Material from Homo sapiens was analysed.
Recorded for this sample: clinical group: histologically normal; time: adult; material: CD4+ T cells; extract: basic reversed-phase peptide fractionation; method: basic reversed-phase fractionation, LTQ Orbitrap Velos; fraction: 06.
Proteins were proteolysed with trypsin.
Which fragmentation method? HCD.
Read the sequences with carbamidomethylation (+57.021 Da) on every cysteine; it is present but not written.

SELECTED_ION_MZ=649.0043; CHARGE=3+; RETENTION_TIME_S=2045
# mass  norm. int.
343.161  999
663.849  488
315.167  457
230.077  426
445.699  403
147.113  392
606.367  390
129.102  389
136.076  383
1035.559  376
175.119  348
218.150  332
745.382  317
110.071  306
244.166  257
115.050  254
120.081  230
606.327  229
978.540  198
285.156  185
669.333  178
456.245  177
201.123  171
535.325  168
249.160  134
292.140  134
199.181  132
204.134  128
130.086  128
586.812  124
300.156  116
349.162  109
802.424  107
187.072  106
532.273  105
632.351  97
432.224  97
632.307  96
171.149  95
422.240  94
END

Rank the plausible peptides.
[+43.0058]-ADIIYPGHGPVIHNAEAK (confident, 99%)

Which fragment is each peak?
110.071 (immonium H) | 115.050 (b1) | 129.102 (y1-H2O) | 130.086 (y1-NH3) | 136.076 (immonium Y) | 147.113 (y1) | 201.123 (y2-NH3) | 218.150 (y2) | 230.077 (b2) | 292.140 (int. PGH) | 315.167 (a3) | 343.161 (b3) | 349.162 (int. PGHG) | 456.245 (b4) | 532.273 (y5) | 586.812 (y11²⁺) | 632.351 (int. PVIHNA) | 663.849 (y13²⁺) | 669.333 (y6) | 745.382 (y14²⁺) | 978.540 (y9) | 1035.559 (y10)

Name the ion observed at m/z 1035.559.
The ion at m/z 1035.559 is y10, corresponding to the last 10 residues (GPVIHNAEAK), charge 1+.

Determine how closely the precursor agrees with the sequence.
Theoretical m/z 649.0024; mass error +2.9 ppm.

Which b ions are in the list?
b1, b2, b3 and b4.

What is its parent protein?
Endoribonuclease LACTB2 (LACTB2, Q53H82), residues 192 to 209.